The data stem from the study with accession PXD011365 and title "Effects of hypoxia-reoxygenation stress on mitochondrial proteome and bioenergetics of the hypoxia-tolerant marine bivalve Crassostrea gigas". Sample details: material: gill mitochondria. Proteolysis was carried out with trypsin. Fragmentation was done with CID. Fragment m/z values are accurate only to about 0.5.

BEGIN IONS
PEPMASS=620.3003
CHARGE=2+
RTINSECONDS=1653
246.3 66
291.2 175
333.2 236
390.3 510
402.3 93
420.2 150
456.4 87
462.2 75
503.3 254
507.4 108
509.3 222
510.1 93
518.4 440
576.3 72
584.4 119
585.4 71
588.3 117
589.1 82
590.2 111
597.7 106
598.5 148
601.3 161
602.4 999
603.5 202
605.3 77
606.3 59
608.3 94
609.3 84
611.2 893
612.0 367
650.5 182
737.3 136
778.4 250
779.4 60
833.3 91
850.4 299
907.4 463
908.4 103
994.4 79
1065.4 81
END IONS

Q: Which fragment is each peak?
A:
y2	246.3
y4	390.3
y5	503.3
y6	650.5
y7	778.4
y8	907.4
y9++	518.4
b4	462.2
b5	590.2
b6	737.3
b7	850.4
b9	994.4
b10	1065.4
y9-H2O++	509.3
y3 or b3	333.2
prec-H2O++	611.2
y7 isotope	779.4
y8 isotope	908.4

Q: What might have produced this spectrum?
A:
  GFQEQM(ox)IGSAR | 0.90

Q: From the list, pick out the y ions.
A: y2, y4, y5, y6, y7, y8 and y9.

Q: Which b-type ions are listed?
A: b4, b5, b6, b7, b9 and b10.

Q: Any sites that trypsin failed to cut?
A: Missed sites: 0.